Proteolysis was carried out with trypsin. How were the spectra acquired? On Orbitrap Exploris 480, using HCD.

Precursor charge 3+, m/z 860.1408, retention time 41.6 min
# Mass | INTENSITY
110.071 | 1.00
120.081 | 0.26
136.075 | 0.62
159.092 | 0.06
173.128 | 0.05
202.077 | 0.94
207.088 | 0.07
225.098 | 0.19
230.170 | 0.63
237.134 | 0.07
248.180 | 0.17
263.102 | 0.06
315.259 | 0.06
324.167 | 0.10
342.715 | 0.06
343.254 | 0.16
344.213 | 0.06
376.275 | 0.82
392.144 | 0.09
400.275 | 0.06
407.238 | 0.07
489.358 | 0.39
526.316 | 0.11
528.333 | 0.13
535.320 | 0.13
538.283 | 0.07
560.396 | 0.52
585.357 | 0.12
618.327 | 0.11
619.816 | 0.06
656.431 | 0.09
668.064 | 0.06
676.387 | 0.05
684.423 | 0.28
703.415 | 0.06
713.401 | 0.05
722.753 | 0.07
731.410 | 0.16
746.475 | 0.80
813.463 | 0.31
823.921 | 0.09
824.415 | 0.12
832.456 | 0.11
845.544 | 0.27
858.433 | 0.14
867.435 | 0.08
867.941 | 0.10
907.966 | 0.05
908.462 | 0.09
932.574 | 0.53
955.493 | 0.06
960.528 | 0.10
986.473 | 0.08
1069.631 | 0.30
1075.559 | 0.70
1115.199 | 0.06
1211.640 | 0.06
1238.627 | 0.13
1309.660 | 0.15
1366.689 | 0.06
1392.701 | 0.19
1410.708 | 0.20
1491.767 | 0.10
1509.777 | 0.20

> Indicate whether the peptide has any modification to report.
Yep: a TMT 6/10/11-plex tag on the N-terminus and a TMT 6/10/11-plex tag on K19.

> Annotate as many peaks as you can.
y1 at 376.275, y2 at 489.358, y3 at 560.396, y4 at 746.475, y5 at 845.544, y6 at 932.574, y7 at 1069.631, y7++ at 535.320, b1 at 343.254, b2 at 400.275, b3 at 528.333, b4 at 585.357, b5 at 684.423, b6 at 813.463, b7 at 960.528, b8 at 1075.559, b9 at 1238.627, b10 at 1309.660, b11 at 1410.708, b12 at 1509.777, b13++ at 823.921, b14++ at 867.435, y7-H2O++ at 526.316, b11-H2O at 1392.701, b12-H2O at 1491.767, b14-H2O++ at 858.433, b15-H2O++ at 907.966, b15-NH3++ at 908.462, a1 at 315.259, a5 at 656.431, internal-HS-H2O at 207.088, internal-HS at 225.098, internal-VH at 237.134, internal-FD at 263.102, internal-VHS at 324.167, internal-EFD at 392.144, Imm-H at 110.071, Imm-F at 120.081, Imm-Y at 136.075, Imm-W at 159.092, intact tag at 230.170, b13++ M+1 at 824.415, b14++ M+1 at 867.941

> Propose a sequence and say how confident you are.
[TMT6plex]-IGQGVEFDYATVHSVWAIK[TMT6plex]
Est. probability: 99%

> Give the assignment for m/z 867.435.
m/z 867.435: b14++, the first 14 residues (IGQGVEFDYATVHS), charge 2+.